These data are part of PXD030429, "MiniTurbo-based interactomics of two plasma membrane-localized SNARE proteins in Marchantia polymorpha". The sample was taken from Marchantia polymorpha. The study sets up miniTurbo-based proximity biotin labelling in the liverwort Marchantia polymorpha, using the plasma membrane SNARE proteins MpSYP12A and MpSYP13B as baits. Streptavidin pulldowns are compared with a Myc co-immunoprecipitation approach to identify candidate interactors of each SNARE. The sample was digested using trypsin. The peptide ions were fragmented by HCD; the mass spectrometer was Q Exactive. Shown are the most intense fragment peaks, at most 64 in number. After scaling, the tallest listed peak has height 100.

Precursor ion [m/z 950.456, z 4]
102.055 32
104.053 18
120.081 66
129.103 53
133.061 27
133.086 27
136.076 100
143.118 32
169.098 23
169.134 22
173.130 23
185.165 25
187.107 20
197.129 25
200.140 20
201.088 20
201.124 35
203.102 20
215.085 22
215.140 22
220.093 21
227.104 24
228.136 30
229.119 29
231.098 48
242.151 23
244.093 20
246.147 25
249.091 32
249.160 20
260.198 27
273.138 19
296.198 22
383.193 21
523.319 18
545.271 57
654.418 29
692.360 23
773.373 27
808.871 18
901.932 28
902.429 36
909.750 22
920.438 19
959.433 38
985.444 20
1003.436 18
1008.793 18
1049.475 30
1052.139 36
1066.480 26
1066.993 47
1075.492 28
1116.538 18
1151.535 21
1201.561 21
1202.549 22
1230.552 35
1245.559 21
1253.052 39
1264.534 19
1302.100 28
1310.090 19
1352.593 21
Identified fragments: 545.271 -> y5, 273.138 -> y5^2+, 773.373 -> y7, 920.438 -> y8, 901.932 -> y15^2+, 959.433 -> y16^2+, 1066.480 -> y18^2+, 1230.552 -> y22^2+, 1352.593 -> y24^2+, 215.140 -> b2, 654.418 -> b6, 902.429 -> y8-18, 197.129 -> b2-18, 296.198 -> b3-18, 523.319 -> b5-18, 1310.090 -> b24-18^2+, 244.093 -> internal EGG, 102.055 -> imm(E), 120.081 -> imm(F)
Candidate: LTVLNLPC[Carbamidomethyl]ALN[Deamidated]EGGDVDVDEPEREEIFVEPESGR
Chance of being right: 35%
Other possibilities: something unlisted, probability 65%